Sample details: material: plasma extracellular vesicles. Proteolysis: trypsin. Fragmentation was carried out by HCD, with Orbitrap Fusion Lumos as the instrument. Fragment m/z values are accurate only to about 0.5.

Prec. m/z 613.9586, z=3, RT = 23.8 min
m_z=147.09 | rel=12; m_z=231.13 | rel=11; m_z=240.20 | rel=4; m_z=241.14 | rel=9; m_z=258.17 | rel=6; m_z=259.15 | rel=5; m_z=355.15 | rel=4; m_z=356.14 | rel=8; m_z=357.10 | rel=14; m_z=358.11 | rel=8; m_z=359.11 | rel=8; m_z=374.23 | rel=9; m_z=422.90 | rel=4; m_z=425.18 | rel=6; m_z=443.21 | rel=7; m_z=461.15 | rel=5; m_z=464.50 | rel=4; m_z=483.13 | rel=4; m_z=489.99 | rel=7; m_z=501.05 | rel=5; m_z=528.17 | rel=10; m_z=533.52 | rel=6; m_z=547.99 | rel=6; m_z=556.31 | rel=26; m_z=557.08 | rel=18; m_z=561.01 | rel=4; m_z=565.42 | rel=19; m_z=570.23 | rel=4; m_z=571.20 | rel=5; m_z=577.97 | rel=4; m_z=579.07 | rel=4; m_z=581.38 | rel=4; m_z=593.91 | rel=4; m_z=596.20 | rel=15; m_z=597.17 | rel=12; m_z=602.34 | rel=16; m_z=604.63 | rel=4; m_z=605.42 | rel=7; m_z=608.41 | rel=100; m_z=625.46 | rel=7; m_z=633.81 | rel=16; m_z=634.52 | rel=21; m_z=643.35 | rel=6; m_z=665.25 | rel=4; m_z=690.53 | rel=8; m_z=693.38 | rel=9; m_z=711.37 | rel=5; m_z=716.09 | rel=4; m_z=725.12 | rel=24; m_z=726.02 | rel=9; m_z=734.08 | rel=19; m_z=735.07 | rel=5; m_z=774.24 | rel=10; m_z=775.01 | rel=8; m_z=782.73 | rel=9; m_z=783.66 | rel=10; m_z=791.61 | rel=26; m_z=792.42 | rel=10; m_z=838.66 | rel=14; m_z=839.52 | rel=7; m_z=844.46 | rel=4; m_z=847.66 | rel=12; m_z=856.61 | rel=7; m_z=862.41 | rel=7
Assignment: EEDSLHW(ox)QRPGDVQK
Assignment confidence: 80%
Could also be: EEDSLHWQRP(ox)GDVQK 10%
Observed mass: 1838.854 Da
Interpreted peaks (first sequence): y1 at 147.09; a2 or b4²⁺ at 231.13; b2-H2O at 241.14; y2-NH3 at 258.17; y3 or b3 at 374.23; b4-H2O at 443.21; b4 at 461.15; y8²⁺ at 464.50; y13³⁺ or y5-H2O at 528.17; b5-H2O or y9-H2O²⁺ at 556.31; y9²⁺ or b14³⁺ at 565.42; y10²⁺ at 633.81; y6 at 643.35; y11²⁺ at 690.53; b6 at 711.37; y12²⁺ or b12²⁺ at 734.08; b13²⁺ at 783.66; y13²⁺ at 791.61; b14²⁺ at 847.66